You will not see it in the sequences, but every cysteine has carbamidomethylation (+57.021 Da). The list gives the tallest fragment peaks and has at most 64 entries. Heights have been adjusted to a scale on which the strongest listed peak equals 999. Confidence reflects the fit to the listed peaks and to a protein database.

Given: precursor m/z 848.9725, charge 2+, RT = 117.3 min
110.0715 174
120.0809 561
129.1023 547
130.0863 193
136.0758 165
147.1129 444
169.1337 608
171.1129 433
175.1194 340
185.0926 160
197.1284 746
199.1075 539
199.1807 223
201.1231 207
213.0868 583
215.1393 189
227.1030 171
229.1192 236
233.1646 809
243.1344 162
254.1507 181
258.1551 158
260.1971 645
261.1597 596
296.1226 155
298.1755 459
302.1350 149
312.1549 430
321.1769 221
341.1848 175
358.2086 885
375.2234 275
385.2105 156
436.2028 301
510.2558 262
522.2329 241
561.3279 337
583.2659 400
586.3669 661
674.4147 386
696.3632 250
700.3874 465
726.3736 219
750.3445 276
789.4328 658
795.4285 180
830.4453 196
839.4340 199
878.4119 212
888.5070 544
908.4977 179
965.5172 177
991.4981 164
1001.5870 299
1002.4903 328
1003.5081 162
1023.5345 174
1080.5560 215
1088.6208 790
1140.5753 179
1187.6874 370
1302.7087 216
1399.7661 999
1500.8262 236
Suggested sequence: VPTPDVSLVDLSVN(deam)LK (almost certain)
Modified residues: deamidation on N14
Calculated monoisotopic mass: 1695.9295 Da
Error: +0.6 ppm
Cleavages seen: 13 of 15
Protein match: Glyceraldehyde-3-phosphate dehydrogenase (gap, A0AAI8MQ04)
Protein positions: 229-244
Stretches of unproven order: V1-P2, S12-V13
Peak annotations: y1 at 147.1129; y2 at 260.1971; y3 at 375.2234; y5 at 561.3279; y6 at 674.4147; y7 at 789.4328; y8 at 888.5070; y9 at 1001.5870; y10 at 1088.6208; y11 at 1187.6874; y12 at 1302.7087; y13 at 1399.7661; y13^2 at 700.3874; y14 at 1500.8262; b2 at 197.1284; b3 at 298.1755; b5 at 510.2558; b10 at 1023.5345; y1-H2O at 129.1023; y1-NH3 at 130.0863; a2 at 169.1337; int(PT-CO) at 171.1129; int(PD-CO) at 185.0926; int(PT) at 199.1075; int(SL) at 201.1231; int(PD) at 213.0868; int(DL) at 229.1192; int(DVS) at 302.1350; int(PDV) at 312.1549

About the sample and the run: The sample originates from Helicobacter cinaedi CCUG 18818 = ATCC BAA-847. Sample details: strain: ATCC BAA-847. Digest: trypsin. What were the spectra measured on? Q Exactive HF.